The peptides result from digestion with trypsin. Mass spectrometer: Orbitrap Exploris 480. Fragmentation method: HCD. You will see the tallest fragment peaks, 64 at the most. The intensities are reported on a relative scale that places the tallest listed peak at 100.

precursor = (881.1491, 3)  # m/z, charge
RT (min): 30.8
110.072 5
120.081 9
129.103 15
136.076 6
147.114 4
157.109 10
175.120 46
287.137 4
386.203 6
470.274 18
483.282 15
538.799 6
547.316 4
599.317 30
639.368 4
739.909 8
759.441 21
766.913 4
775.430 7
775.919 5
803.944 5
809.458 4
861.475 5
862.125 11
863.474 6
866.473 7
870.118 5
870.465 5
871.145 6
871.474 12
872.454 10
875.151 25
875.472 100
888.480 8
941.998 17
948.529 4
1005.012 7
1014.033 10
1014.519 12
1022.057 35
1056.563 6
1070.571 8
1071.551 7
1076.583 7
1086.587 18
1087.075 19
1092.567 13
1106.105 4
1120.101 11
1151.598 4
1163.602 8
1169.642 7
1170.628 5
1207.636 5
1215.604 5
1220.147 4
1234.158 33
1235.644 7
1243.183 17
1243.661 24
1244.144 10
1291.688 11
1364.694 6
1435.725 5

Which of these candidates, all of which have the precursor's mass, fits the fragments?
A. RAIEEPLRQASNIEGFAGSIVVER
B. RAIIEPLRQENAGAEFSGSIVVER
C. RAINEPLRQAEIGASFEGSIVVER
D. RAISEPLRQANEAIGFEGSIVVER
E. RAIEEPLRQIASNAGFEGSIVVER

(E)
b and y ions that find a matching peak: 18 for A, 10 for B, 11 for C, 13 for D and 25 for E.

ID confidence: confident
Peak identities: immonium F (120.081) | y1-18 (157.109) | y1 (175.120) | y2-17 (287.137) | y3-17 (386.203) | b4 (470.274) | b8(2+) (483.282) | b9-17(2+) (538.799) | b9(2+) (547.316) | b5 (599.317) | b11(2+) (639.368) | b13(2+) (739.909) | y7 (759.441) | b14-17(2+) (766.913) | b14(2+) (775.430) | b15(2+) (803.944) | b7 (809.458) | y8-18 (870.465) | p-18(3+) (875.151) | p-17(3+) (875.472) | y8 (888.480) | b17(2+) (941.998) | b8-17 (948.529) | b19-18(2+) (1005.012) | b19(2+) (1014.033) | y19(2+) (1022.057) | b20(2+) (1070.571) | b9-17 (1076.583) | y20(2+) (1086.587) | y10 (1092.567) | b21(2+) (1120.101) | y11 (1163.602) | b22(2+) (1169.642) | y22(2+) (1207.636) | b23(2+) (1234.158) | y23(2+) (1243.183) | y13 (1364.694) | y14 (1435.725)